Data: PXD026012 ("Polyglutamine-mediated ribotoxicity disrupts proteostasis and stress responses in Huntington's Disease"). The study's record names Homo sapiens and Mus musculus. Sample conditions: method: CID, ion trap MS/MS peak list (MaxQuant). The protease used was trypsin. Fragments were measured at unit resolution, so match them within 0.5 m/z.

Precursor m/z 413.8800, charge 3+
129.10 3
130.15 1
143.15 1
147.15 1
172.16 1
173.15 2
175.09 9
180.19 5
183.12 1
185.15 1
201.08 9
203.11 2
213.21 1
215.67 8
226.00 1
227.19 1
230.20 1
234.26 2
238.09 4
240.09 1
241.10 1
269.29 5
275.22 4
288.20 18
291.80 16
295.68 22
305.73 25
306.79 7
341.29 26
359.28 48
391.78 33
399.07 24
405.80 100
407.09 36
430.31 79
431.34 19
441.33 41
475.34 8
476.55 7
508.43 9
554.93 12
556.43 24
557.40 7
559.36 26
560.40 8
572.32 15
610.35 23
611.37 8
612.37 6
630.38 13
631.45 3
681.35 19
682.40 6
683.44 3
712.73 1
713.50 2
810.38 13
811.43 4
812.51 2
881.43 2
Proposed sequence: [Carbamidomethyl]-AAHLC[Carbamidomethyl]AEAALR - 70%; else AAH[Carbamidomethyl]LC[Carbamidomethyl]AEAALR - 10%
Peak labels for the first candidate: y(1) 175.09; y(2) 288.20; y(3) 359.28; y(3)^2 180.19; y(4) 430.31; y(4)^2 215.67; y(5) 559.36; y(6) 630.38; y(10)^2 556.43; b(1) 129.10; b(5) 610.35; b(5)^2 305.73; b(6) 681.35; b(7) 810.38; b(7)^2 405.80; b(8) 881.43; b(8)^2 441.33; b(6)^2 or y(3)-H2O 341.29; y(4)+i 431.34; y(5)+i 560.40; b(5)+i 611.37; y(6)+i 631.45; b(6)+i 682.40; b(7)+i 811.43